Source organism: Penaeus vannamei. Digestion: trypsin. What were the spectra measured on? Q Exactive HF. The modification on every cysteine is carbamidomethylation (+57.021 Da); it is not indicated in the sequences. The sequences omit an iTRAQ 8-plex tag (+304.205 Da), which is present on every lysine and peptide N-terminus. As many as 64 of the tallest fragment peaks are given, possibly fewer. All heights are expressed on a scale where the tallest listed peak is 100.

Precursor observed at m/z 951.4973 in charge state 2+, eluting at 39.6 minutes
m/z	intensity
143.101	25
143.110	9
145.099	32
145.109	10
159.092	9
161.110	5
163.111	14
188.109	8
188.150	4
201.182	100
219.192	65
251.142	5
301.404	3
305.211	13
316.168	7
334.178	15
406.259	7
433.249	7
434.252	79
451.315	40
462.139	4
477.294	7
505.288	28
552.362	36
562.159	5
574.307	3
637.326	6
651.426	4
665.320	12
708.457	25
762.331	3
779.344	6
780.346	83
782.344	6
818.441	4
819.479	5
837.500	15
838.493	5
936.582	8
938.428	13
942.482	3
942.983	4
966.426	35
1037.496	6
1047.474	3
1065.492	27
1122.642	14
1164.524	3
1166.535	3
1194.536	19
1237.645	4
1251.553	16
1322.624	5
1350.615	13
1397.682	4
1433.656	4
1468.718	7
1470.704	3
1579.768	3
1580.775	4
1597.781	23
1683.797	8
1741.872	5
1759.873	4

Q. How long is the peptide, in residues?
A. 11 amino acid residues.

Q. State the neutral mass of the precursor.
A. 1900.980 Da, obtained as 2 × (m/z − 1.00728).

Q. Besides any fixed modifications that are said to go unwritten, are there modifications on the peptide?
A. None to report.

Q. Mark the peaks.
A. 451.315 y1 +K, 552.362 y2 +T, 651.426 y3 +V, 708.457 y4 +G, 837.500 y5 +E, 1122.642 y7 +WV, 1397.682 y9 +CD, 1468.718 y10 +A, 434.252 b1 +E, 505.288 b2 +A, 665.320 b3 +C, 780.346 b4 +D, 966.426 b5 +W, 1065.492 b6 +V, 1194.536 b7 +E, 1251.553 b8 +G, 1350.615 b9 +V, 819.479 y5-H2O, 762.331 b4-H2O, 1047.474 b6-H2O, 1433.656 b10-H2O, 406.259 a1, 477.294 a2, 637.326 a3, 938.428 a5, 1037.496 a6, 1166.535 a7, 1322.624 a9, 942.482 p-H2O++, 942.983 p-NH3++, 462.139 internal CDW, 159.092 immonium W, 305.211 intact tag

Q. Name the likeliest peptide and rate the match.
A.
1. EACDWVEGVTK (99%)

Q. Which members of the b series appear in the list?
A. b1, b2, b3, b4, b5, b6, b7, b8 and b9.

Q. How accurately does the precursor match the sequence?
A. Referenced to the computed m/z of 951.4980, the error is -0.7 ppm.

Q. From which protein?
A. Transgelin (C7M84_003918, A0A423TLY4), residues 58 to 68.